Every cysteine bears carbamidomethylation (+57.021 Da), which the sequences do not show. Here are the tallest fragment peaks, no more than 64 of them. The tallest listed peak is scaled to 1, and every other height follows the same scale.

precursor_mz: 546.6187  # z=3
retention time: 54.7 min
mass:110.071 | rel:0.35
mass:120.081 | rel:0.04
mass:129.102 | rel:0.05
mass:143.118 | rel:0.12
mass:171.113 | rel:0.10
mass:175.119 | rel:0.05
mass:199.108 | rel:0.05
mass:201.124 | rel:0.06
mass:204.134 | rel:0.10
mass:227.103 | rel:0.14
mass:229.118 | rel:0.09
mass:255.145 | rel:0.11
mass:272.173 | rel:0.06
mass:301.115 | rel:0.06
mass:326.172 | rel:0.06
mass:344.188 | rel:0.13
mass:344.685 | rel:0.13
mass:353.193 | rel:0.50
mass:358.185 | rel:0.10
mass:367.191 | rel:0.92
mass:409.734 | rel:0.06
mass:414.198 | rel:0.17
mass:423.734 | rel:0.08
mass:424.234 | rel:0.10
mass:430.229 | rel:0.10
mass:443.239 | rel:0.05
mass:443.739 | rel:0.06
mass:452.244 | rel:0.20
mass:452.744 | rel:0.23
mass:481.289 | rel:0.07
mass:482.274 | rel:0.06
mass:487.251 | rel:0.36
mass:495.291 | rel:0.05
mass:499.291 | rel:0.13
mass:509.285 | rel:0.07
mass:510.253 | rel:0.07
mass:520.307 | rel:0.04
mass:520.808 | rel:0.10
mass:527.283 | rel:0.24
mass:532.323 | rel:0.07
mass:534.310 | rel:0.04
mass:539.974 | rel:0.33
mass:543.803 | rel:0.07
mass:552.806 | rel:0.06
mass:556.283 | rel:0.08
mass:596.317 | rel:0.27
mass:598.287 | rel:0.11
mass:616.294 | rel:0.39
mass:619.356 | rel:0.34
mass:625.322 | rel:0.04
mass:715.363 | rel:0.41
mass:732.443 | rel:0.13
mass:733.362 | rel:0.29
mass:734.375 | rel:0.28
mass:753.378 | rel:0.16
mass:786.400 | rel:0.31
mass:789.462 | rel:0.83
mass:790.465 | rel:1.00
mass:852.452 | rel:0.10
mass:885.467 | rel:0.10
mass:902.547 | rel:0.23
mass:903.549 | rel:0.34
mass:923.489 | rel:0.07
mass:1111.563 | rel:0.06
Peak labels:
y2	204.134
y4	430.229
y5	487.251
y6	616.294
y7	715.363
y7^2	358.185
y8	786.400
y9	885.467
y9^2	443.239
y11	1111.563
y11^2	556.283
b2	229.118
b4	414.198
b5	527.283
b7	753.378
b8	852.452
b9	923.489
y1-H2O	129.102
y6-H2O	598.287
b5-NH3	510.253
a2	201.124
a5	499.291
int(DAN)	301.115
int(PEV)	326.172
int(PEVAVE)	625.322
Best match: LDANIPEVAVEGPEGK
Confidence: almost certain
Mods: none; Molecular formula: C71H116N18O26; Monoisotopic mass: 1636.8308 Da; Intensity explained: 30%; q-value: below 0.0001; Taxon: Mus musculus; Measured neutral mass: 1636.834 Da; Order not fixed by the main ion series: L1-D2, A3-N4, P6-E7, P13-E14, G15-K16

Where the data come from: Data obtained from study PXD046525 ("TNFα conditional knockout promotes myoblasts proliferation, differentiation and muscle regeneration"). The material is from Mus musculus. Experimental condition: material: primary myoblasts; genotype: floxed control (Tnf flox); time: 2 days differentiation; extract: nuclear protein fraction. The proteins underwent trypsin digestion. Fragment spectra were generated by HCD and measured on Orbitrap Exploris 480.